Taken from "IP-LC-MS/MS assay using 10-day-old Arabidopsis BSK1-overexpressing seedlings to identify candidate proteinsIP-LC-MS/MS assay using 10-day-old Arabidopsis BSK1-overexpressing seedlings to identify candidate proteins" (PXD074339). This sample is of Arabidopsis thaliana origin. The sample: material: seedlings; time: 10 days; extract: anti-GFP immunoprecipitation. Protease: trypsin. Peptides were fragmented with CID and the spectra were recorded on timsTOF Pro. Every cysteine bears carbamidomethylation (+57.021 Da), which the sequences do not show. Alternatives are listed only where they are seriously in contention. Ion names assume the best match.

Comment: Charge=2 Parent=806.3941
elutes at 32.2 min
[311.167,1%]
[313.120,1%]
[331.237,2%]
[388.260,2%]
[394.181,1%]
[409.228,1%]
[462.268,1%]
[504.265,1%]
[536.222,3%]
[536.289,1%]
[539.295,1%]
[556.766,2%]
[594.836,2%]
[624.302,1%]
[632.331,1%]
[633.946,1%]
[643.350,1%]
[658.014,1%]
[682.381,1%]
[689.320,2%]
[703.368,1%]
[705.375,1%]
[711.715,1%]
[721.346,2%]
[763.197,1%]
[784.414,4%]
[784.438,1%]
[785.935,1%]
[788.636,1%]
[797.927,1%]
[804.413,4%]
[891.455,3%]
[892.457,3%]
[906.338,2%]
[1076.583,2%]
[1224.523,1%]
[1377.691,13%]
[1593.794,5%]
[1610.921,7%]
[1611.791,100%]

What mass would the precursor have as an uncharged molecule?
That works out to 1610.774 Da: (m/z − 1.00728) × 2.

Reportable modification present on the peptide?
No, there is none to report.

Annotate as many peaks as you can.
388.260  y3
536.222  b4
632.331  y5
703.368  y6
721.346  b6
804.413  y7
891.455  y8
892.457  y8 13C
1076.583  y10
1224.523  b11
1377.691  y12
1611.791  prec

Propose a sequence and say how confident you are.
1) SFWDGKSTAEDLQK (prob. 90%)

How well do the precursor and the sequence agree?
theoretical_mz=806.3861; error=+9.9 ppm.

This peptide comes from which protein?
5-methyltetrahydropteroyltriglutamate--homocysteine methyltransferase 1 (MS1, O50008), residues 23 to 36 (not unique: other genes encoding it, 1).

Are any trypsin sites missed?
Missed sites: 1, after K6.

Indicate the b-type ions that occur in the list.
b4, b6 and b11.